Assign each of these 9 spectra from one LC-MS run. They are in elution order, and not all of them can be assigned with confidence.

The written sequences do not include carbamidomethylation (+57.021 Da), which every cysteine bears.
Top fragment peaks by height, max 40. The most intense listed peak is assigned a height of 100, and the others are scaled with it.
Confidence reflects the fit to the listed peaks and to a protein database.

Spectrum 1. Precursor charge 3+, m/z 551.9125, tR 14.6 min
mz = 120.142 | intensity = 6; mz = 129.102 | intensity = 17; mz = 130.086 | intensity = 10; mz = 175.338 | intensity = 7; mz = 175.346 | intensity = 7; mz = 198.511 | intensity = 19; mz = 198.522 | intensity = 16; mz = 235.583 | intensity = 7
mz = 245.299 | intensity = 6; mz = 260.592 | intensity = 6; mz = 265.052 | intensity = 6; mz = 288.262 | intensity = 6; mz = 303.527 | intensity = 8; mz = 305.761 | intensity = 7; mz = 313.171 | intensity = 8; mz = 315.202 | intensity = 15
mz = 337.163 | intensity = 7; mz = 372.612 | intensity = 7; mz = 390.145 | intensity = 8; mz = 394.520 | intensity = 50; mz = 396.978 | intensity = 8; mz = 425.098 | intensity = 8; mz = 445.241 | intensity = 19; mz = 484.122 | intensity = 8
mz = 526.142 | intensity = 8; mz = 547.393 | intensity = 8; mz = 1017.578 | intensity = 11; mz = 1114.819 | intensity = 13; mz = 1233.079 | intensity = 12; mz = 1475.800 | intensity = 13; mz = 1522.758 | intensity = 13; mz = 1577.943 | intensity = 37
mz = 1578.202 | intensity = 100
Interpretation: AQHCETGCHKPGSGK - about even
Annotated peaks:
y1-H2O+	129.102
y1-NH3+	130.086
b3+	337.163
y5+	445.241

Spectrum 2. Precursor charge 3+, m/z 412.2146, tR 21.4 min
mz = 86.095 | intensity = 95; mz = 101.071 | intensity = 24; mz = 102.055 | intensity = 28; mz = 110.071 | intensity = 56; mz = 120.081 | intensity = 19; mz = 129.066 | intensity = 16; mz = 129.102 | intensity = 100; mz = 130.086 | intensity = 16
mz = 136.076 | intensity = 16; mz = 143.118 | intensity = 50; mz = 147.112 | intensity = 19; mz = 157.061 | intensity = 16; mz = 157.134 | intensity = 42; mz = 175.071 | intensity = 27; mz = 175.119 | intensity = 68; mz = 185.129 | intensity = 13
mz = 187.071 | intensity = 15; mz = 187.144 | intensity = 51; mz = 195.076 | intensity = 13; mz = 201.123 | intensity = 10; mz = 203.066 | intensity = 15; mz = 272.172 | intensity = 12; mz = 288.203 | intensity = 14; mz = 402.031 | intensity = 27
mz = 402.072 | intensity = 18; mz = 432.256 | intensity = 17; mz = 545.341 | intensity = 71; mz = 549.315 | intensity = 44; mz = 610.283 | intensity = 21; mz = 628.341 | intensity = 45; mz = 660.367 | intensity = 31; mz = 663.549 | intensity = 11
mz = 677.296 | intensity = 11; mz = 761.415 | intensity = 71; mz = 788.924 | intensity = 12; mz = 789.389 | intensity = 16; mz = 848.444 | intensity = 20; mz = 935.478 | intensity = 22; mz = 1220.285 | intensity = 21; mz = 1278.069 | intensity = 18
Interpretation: LADSSTDLKER - almost certain
Annotated peaks:
L/I immonium	86.095
E immonium	102.055
a2+	157.134
y1+	175.119
b2+	185.129
y3+	432.256
y4+	545.341
y5+	660.367
y6+	761.415
y7+	848.444
y8+	935.478

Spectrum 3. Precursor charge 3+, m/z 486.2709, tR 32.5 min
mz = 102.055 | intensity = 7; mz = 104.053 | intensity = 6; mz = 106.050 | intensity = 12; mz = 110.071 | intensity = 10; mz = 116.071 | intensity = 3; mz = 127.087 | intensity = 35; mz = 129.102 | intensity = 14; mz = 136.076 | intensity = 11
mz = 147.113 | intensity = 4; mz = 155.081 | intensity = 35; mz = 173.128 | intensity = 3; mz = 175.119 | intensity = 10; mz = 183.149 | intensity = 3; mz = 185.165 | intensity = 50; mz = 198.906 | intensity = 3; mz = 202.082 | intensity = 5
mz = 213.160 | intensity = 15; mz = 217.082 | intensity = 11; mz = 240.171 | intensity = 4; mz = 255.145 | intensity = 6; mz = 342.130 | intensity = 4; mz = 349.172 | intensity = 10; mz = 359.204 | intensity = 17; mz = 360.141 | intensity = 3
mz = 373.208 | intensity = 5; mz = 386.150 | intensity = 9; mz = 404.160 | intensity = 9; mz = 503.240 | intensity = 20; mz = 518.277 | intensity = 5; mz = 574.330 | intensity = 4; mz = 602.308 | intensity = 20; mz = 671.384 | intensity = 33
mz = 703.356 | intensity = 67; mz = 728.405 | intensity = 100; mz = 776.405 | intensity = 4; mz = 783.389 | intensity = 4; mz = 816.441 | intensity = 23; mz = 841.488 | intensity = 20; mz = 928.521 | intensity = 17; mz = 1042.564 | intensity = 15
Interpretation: VIAMNSIGPSKPSR - almost certain
Annotated peaks:
M immonium	104.053
int(GP-CO)	127.087
int(GP)	155.081
y1+	175.119
a2+	185.165
int(NS)	202.082
b2+	213.160
y3+	359.204
int(AMNS)	404.160
y5+	574.330
y6+	671.384
y7+	728.405
y8+	841.488
y9+	928.521
y10+	1042.564

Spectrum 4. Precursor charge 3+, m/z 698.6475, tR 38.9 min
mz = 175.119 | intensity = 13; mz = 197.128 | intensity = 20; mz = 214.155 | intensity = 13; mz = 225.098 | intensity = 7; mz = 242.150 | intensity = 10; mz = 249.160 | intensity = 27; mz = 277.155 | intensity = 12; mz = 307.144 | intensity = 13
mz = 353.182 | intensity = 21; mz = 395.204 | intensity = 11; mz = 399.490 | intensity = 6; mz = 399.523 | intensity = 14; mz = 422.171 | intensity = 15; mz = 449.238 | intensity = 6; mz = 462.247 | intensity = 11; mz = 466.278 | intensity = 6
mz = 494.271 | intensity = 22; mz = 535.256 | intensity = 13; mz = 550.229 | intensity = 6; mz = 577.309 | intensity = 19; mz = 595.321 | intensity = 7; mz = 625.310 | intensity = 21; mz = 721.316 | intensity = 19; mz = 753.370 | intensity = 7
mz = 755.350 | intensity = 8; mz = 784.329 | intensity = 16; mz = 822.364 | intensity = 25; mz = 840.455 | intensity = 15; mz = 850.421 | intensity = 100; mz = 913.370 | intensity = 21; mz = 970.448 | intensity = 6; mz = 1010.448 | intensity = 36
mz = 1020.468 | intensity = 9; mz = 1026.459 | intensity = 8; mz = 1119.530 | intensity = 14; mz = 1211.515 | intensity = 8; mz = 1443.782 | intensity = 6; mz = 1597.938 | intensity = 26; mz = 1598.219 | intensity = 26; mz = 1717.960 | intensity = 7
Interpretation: HSGLVTCQSNCPQYTWR - almost certain
Annotated peaks:
y1+	175.119
b2+	225.098
b4+	395.204
y3+	462.247
a5+	466.278
b5+	494.271
b6-H2O+	577.309
b6+	595.321
y4+	625.310
y5+	753.370
b7+	755.350
y6+	850.421
b9+	970.448
y7+	1010.448
y9+	1211.515

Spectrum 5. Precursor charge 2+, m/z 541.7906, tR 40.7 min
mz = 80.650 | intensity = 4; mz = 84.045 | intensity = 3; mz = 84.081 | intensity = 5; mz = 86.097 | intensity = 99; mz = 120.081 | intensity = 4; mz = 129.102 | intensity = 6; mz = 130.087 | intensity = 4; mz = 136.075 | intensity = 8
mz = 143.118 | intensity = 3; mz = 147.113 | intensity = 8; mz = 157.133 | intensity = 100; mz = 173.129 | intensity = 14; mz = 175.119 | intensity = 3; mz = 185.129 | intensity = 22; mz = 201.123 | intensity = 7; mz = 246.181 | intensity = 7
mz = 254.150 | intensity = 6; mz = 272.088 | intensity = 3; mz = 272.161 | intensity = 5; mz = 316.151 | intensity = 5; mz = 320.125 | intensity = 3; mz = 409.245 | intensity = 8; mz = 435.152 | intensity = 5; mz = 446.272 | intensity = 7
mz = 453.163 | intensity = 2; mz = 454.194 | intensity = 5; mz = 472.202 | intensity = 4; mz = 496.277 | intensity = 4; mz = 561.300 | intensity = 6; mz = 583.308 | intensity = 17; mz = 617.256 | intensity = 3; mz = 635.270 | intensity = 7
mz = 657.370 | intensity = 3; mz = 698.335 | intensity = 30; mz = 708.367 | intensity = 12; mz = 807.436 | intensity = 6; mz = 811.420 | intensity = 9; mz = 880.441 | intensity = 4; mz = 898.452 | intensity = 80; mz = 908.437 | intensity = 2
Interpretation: AISLDSSYVK - almost certain
Annotated peaks:
K-NH3 immonium	84.081
L/I immonium	86.097
y1-H2O+	129.102
y1-NH3+	130.087
Y immonium	136.075
y1+	147.113
a2+	157.133
int(IS-CO)	173.129
b2+	185.129
int(IS)	201.123
y2+	246.181
b3-H2O+	254.150
b3+	272.161
int(SLD)	316.151
y3+	409.245
int(DSSY)	453.163
y4+	496.277
y5+	583.308
y6+	698.335
y7+	811.420
y8-H2O+	880.441
y8+	898.452
Probable second peptide in the scan: M(+15.99)EVFDSIAR/2 at m/z 542.26, with y1+ 175.119, y4+ 446.272, y5+ 561.300, y6+ 708.367, y7+ 807.436

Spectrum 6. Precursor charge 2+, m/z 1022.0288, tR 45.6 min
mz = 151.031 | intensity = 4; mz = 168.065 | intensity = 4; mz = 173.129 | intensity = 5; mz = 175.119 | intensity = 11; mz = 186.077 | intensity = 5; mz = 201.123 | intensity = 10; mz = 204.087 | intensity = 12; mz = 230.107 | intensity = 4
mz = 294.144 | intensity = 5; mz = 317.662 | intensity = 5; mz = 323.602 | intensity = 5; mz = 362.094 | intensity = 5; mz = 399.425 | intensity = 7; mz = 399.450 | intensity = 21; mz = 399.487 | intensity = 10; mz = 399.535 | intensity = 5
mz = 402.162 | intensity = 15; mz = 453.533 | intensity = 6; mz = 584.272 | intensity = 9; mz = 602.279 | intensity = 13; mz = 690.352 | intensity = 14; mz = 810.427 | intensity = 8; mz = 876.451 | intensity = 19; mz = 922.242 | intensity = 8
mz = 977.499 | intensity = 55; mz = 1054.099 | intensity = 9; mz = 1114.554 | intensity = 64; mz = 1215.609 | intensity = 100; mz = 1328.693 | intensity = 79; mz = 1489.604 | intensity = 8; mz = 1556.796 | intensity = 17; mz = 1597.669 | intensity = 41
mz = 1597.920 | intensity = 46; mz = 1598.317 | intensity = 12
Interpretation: SLTGQDILTHTSVSNNLSR - almost certain
Annotated peaks:
a2+	173.129
y1+	175.119
b2+	201.123
int(TGQD)	402.162
b6-H2O+	584.272
b6+	602.279
y6+	690.352
b8-H2O+	810.427
y8+	876.451
y9+	977.499
y10+	1114.554
y11+	1215.609
y12+	1328.693
y14+	1556.796

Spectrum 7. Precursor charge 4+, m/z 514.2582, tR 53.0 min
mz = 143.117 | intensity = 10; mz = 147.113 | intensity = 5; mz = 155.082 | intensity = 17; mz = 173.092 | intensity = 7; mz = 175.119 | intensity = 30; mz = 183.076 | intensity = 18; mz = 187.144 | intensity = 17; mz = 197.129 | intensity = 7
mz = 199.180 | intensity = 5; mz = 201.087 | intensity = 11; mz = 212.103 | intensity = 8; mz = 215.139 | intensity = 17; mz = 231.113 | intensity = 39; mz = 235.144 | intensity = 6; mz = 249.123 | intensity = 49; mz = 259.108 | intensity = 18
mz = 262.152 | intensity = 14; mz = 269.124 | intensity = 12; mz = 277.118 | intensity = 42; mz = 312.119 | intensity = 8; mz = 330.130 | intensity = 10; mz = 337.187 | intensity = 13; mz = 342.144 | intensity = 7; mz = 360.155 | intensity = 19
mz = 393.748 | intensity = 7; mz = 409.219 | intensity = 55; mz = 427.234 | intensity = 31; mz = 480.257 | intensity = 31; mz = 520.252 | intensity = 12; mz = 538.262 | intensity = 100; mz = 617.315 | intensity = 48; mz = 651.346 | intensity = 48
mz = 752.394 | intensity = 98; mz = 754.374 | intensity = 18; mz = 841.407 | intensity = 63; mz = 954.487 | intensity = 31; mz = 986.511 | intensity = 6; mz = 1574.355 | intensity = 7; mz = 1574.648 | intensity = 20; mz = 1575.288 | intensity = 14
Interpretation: EAEFEIPNGLISHHSFAR - highly likely
Annotated peaks:
a2+	173.092
y1+	175.119
b2-H2O+	183.076
b2+	201.087
int(PNG)	269.124
b3-H2O+	312.119
b3+	330.130
y4+	480.257
y5+	617.315
y6+	754.374
y7+	841.407
y8+	954.487
Probable second peptide in the scan: EFTLEFSR/2 at m/z 514.76, with y2+ 262.152, b2+ 277.118, y3+ 409.219, y4+ 538.262, y5+ 651.346, y6+ 752.394

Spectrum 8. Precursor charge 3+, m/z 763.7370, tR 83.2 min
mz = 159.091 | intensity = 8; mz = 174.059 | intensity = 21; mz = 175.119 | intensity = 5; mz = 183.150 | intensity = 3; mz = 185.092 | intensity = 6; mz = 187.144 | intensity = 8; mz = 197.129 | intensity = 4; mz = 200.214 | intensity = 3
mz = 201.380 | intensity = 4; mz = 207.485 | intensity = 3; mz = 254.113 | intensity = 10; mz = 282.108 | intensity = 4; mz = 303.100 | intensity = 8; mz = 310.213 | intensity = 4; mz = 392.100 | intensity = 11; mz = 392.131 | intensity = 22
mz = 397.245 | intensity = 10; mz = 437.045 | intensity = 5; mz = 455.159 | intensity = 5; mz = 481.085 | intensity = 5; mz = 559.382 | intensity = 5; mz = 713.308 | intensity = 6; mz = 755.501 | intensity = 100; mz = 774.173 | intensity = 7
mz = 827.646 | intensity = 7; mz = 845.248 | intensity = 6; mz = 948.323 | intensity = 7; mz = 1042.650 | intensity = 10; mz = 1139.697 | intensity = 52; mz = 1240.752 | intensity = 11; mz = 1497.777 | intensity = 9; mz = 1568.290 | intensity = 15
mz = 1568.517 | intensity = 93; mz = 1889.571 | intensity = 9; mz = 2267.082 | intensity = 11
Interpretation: (+42.01)-METSENTTITPSSIPVLSLVK - highly likely
Annotated peaks:
b1+	174.059
int(PS)	185.092
int(PV)	197.129
b2+	303.100
int(IPV)	310.213
int(SIPV)	397.245
y5+	559.382
y7+	755.501
y10+	1042.650
y11+	1139.697
y12+	1240.752

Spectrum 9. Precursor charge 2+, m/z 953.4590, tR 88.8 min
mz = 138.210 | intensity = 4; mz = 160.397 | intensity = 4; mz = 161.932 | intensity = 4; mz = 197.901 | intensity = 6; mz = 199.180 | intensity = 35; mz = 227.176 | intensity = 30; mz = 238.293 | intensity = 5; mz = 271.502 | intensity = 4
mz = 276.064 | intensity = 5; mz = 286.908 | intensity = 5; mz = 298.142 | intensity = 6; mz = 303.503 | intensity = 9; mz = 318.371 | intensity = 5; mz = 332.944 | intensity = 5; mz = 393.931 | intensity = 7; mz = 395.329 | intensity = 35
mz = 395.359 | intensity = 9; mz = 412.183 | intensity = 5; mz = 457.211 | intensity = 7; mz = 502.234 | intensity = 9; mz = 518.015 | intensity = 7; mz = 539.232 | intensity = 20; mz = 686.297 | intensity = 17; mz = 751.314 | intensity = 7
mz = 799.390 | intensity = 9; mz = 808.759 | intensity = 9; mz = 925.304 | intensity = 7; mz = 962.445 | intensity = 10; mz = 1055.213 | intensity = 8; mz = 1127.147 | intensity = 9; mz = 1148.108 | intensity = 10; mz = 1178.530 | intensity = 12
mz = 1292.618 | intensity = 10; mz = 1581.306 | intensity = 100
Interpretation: LLIDCLSEYLFTCMK - highly likely
Annotated peaks:
a2+	199.180
b2+	227.176
int(LIDC)	502.234
y4+	539.232
y5+	686.297
y6+	799.390
y7+	962.445
y9+	1178.530

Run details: Origin (species): Schistosoma mansoni. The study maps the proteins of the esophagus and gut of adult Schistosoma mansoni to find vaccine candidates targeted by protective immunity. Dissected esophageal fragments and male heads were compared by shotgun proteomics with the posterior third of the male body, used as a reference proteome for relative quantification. Sample details: material: esophageal fragment; time: adult, 45 days after mouse infection. Digestion enzyme: trypsin.